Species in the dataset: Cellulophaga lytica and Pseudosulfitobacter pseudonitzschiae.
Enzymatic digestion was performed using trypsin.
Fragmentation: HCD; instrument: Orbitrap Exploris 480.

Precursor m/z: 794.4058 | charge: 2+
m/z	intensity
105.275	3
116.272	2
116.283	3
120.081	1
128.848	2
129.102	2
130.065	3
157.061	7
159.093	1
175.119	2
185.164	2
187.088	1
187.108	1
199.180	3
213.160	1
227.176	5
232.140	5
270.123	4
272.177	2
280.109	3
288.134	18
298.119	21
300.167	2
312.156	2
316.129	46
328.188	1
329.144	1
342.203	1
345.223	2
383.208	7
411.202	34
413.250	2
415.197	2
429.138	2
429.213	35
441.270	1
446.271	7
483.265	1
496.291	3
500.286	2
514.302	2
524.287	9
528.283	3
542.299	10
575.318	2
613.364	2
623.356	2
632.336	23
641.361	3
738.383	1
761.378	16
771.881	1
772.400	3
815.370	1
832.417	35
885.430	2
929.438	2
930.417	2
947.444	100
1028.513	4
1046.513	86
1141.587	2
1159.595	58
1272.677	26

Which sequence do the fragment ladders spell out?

At charge 2+, a precursor m/z of 794.4058 gives a neutral mass of 1586.797 Da.

y-ion ladder, read starting at the C-terminus, from H2O plus a proton (19.018):
y1 175.119: +156.101 = R
y2 232.140: +57.021 = G
y3 345.223: +113.083 = L/I
y4 446.271: +101.048 = T
y5 575.318: +129.047 = E
y6 632.336: +57.018 = G
y7 761.378: +129.042 = E
y8 832.417: +71.039 = A
y9 947.444: +115.027 = D
y10 1046.513: +99.069 = V
y11 1159.595: +113.082 = L/I
y12 1272.677: +113.082 = L/I
The whole peptide (MH+) lies 315.13 above the last y ion, matching a gap consistent with E + W

b series, N-terminal residue first, counted from a proton (1.007):
b2 316.129: +315.122 = a gap consistent with E + W
b3 429.213: +113.084 = L/I
b4 542.299: +113.086 = L/I
b5 641.361: +99.062 = V

From these steps alone: {315.122}LLVDAEGETLGR. Leu and Ile weigh the same, so both are written L.

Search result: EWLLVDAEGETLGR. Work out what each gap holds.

Gap 315.122 -> EW (315.122)
Total: 1586.794 Da calculated, 1586.797 Da from the precursor.

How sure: very high, 99%
Assigned peaks: 159.093 Imm-W | 175.119 y1 | 185.164 LV-CO internal | 199.180 LL-CO internal | 213.160 LV internal | 227.176 LL internal | 232.140 y2 | 288.134 a2 | 298.119 b2-H2O | 316.129 b2 | 328.188 LVD internal | 345.223 y3 | 411.202 b3-H2O | 429.213 b3 | 441.270 LLVD internal | 446.271 y4 | 514.302 a4 | 524.287 b4-H2O | 542.299 b4 | 575.318 y5 | 623.356 b5-H2O | 632.336 y6 | 641.361 b5 | 738.383 b6-H2O | 761.378 y7 | 832.417 y8 | 929.438 y9-H2O | 930.417 y9-NH3 | 947.444 y9 | 1046.513 y10 | 1141.587 y11-H2O | 1159.595 y11 | 1272.677 y12